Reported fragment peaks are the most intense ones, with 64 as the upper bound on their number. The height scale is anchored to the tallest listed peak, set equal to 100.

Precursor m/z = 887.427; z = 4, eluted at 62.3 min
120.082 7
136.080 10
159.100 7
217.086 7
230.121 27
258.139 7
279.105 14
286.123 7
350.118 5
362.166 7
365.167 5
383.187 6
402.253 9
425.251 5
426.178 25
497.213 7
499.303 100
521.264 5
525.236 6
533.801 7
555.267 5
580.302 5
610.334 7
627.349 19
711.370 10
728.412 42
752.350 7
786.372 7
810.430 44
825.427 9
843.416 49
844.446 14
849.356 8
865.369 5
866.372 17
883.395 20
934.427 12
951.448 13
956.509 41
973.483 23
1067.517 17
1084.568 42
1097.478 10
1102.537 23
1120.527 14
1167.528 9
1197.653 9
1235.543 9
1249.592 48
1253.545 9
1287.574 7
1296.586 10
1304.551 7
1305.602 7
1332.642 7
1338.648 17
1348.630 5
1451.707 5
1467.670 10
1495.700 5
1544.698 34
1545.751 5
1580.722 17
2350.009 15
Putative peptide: NGNPNSEGLPSWPVLDHDEQYLQLDTQPAVGR (good, 90%)
Mods: none
Elemental formula: C154H232N44O53
Calculated mass: 3545.6811 Da
Intensity explained: 45%
Observed mass: 3545.679 Da
Peak identities:
120.082 7 ?
136.080 10 ?
159.100 7 ?
217.086 7 ?
230.121 27 ?
258.139 7 ?
279.105 14 ?
286.123 7 ?
350.118 5 ?
362.166 7 ?
365.167 5 ?
383.187 6 ?
402.253 9 y4
425.251 5 ?
426.178 25 ?
497.213 7 b5
499.303 100 y5
521.264 5 ?
525.236 6 ?
533.801 7 ?
555.267 5 ?
580.302 5 ?
610.334 7 y6-NH3
627.349 19 y6
711.370 10 y7-NH3
728.412 42 y7
752.350 7 ?
786.372 7 ?
810.430 44 ?
825.427 9 y8-H2O
843.416 49 y8
844.446 14 ?
849.356 8 ?
865.369 5 b9-H2O
866.372 17 b9-NH3
883.395 20 b9
934.427 12 ?
951.448 13 ?
956.509 41 y9
973.483 23 ?
1067.517 17 ?
1084.568 42 y10
1097.478 10 ?
1102.537 23 ?
1120.527 14 ?
1167.528 9 ?
1197.653 9 y11
1235.543 9 b12-H2O
1249.592 48 ?
1253.545 9 b12
1287.574 7 b23-NH3²⁺
1296.586 10 ?
1304.551 7 ?
1305.602 7 ?
1332.642 7 y23²⁺
1338.648 17 ?
1348.630 5 ?
1451.707 5 ?
1467.670 10 ?
1495.700 5 ?
1544.698 34 ?
1545.751 5 b15-NH3
1580.722 17 ?
2350.009 15 b21

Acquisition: Proteins were cut into peptides with trypsin.